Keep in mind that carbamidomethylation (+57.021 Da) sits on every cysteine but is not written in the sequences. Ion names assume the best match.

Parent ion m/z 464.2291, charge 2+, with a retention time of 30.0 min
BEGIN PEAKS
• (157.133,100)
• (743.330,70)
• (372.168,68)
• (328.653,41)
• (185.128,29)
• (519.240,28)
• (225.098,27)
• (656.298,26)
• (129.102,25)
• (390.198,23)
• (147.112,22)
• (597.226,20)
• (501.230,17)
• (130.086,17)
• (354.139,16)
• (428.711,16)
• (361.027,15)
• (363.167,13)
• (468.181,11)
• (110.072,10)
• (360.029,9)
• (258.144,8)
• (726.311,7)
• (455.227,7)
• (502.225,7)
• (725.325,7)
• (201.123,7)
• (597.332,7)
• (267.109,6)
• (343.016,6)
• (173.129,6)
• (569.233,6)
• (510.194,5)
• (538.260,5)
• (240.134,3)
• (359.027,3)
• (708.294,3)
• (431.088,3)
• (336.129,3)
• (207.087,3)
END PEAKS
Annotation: 110.07 [imm. H], 129.10 [y1-H2O], 130.09 [y1-NH3], 147.11 [y1], 157.13 [a2], 173.13 [int. LS-CO], 185.13 [b2], 201.12 [int. LS], 207.09 [int. SH-H2O], 225.10 [int. SH], 258.14 [y2-H2O], 267.11 [int. HE], 328.65 [y5^2+], 336.13 [int. SHE-H2O], 354.14 [int. SHE], 363.17 [y6-H2O^2+], 372.17 [y6^2+], 390.20 [y3], 428.71 [y7^2+], 455.23 [precursor-H2O^2+], 468.18 [int. SHEN], 501.23 [y4-H2O], 510.19 [int. HENE], 519.24 [y4], 538.26 [b5], 656.30 [y5], 725.33 [y6-H2O], 743.33 [y6]
Best match: ALSHENEK (firm)
Molecular formula: C38H62N12O15
Calculated monoisotopic mass: 926.4458 Da
Error: -2.3 ppm
Matched intensity: 87%
Protein: Optineurin (OPTN, Q96CV9)
Taxon: Homo sapiens

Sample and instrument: This sample is of Homo sapiens origin. The experiment used HCD for fragmentation.